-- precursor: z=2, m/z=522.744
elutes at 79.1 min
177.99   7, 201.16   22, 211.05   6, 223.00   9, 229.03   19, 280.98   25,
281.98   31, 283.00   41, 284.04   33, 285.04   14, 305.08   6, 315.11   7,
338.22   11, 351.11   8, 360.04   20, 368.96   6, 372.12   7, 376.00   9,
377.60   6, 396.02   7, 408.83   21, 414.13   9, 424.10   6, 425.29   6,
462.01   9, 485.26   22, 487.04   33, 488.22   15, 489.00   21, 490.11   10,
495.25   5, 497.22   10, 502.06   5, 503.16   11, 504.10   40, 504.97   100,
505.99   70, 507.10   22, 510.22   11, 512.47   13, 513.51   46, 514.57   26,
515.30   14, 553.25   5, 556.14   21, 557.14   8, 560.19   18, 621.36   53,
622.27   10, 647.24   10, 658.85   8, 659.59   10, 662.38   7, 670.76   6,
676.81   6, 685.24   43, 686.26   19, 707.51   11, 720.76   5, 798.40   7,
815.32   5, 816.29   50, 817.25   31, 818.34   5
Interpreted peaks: {"338.22": "y2 +YR", "485.26": "y3 +F", "556.14": "y4 +A", "685.24": "y5 +E", "816.29": "y6 +M", "408.83": "y6++", "229.03": "b2 +DL", "360.04": "b3 +M", "489.00": "b4 +E", "560.19": "b5 +A", "798.40": "y6-H2O", "211.05": "b2-H2O", "513.51": "parent-H2O++", "557.14": "y4 isotope", "686.26": "y5 isotope", "817.25": "y6 isotope"}
Sequence: DLMEAFYR
How sure: confident, 98%
Other possibilities: none
Chemical formula: C47H69N11O14S
Explained intensity: 31%
Bond coverage: 5 of 7
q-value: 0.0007
Measured neutral mass: 1043.473 Da
Residues the ladder does not order: D1-L2, Y7-R8

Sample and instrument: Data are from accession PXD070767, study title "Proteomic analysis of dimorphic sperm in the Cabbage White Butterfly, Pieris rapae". The material is from Pieris rapae rapae. Digest: trypsin. Mass spectrometer: Orbitrap Fusion Lumos. Fragmentation method: CID. Fragment tolerance: 0.5 m/z.